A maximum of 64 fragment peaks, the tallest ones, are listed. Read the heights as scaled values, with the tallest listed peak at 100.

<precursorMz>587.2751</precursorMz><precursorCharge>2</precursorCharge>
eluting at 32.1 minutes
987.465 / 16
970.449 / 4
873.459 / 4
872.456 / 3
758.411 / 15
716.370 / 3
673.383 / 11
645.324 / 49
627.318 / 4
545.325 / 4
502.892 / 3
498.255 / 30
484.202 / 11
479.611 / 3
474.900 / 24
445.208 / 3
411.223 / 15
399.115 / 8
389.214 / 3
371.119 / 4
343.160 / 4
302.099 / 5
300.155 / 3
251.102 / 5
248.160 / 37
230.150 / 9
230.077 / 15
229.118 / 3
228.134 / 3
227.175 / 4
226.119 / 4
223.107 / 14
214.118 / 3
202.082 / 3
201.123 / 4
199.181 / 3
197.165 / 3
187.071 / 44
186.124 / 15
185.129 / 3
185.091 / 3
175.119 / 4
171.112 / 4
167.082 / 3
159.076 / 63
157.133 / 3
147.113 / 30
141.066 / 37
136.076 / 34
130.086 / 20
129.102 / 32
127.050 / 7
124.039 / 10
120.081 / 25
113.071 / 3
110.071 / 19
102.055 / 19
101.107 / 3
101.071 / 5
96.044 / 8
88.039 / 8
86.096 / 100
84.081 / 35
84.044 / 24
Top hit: GEDNLFSYTK, probability 0.99
Modifications: none; Precursor error: +0.6 ppm; Intensity explained: 75%; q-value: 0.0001; Measured neutral mass: 1172.536 Da; Order taken from the database: G1-E2
Fragment ions: E-H2O immonium (84.044), K-NH3 immonium (84.081), L/I immonium (86.096), D immonium (88.039), K immonium (101.107), E immonium (102.055), F immonium (120.081), y1-H2O (129.102), y1-NH3 (130.086), Y immonium (136.076), y1 (147.113), a2 (159.076), b2 (187.071), int(DN-CO) (202.082), int(SY-CO) (223.107), int(NL) (228.134), int(DN) (230.077), y2-H2O (230.150), y2 (248.160), int(SY) (251.102), b3 (302.099), int(DNL) (343.160), b4-NH3 (399.115), y3 (411.223), y4 (498.255), y5-H2O (627.318), y5 (645.324), y6 (758.411), y7 (872.456), y8-NH3 (970.449), y8 (987.465)

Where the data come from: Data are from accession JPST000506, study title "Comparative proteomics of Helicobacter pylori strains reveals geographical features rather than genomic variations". Experimental condition: organism: Helicobacter pylori. Protease: trypsin.